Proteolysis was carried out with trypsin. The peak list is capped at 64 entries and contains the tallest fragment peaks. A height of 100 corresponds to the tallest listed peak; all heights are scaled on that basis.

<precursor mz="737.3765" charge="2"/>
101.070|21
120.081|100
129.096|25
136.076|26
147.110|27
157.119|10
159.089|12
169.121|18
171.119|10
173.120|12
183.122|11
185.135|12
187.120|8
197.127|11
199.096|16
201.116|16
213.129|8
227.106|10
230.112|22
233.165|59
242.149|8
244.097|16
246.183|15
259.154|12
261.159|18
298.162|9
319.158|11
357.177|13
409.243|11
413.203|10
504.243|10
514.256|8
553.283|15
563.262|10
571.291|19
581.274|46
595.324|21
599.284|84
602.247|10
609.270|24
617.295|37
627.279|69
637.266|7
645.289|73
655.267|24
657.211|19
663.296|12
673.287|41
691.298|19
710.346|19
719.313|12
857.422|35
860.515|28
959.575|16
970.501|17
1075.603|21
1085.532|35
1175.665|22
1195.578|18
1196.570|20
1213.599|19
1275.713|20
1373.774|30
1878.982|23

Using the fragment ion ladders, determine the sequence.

The precursor m/z of 737.3765 at charge 2+ translates to a neutral mass of 1472.738 Da.

Reading from the C-terminal end, the y series starts at water plus a proton (19.018):
y1 147.110: +128.092 = K
y2 246.183: +99.073 = V
y3 409.243: +163.060 = Y
y4 595.324: +186.081 = W
y5 710.346: +115.022 = D
y6 857.422: +147.076 = F
y7 970.501: +113.079 = L/I
y8 1085.532: +115.031 = D
y9 1213.599: +128.067 = Q
Remainder from the last y ion to MH+: 260.15 = tentatively F + L/I, order unknown

b series, read from the N-terminus, starting from a proton (1.007):
b2 261.159: +260.152 = tentatively F + L/I, order unknown
b4 504.243: +243.084 = tentatively D + Q, or E + N, or G + W, order unknown

Result: {260.152}QDLFDWYVK, incomplete where a mass is shown. Mass does not tell L from I, so L stands for either.

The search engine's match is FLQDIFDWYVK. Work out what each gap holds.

260.152 Da is FL, whose residues add up to 260.152.
Whole peptide: calculated 1472.734 Da, measured 1472.738.

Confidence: 0.99
Peak identities:
* 101.070 = imm(Q)
* 120.081 = imm(F)
* 136.076 = imm(Y)
* 147.110 = y1
* 159.089 = imm(W)
* 233.165 = a2
* 246.183 = y2
* 261.159 = b2
* 357.177 = LQD internal
* 409.243 = y3
* 504.243 = b4
* 595.324 = y4
* 710.346 = y5
* 857.422 = y6
* 970.501 = y7
* 1085.532 = y8
* 1195.578 = y9-H2O
* 1196.570 = y9-NH3
* 1213.599 = y9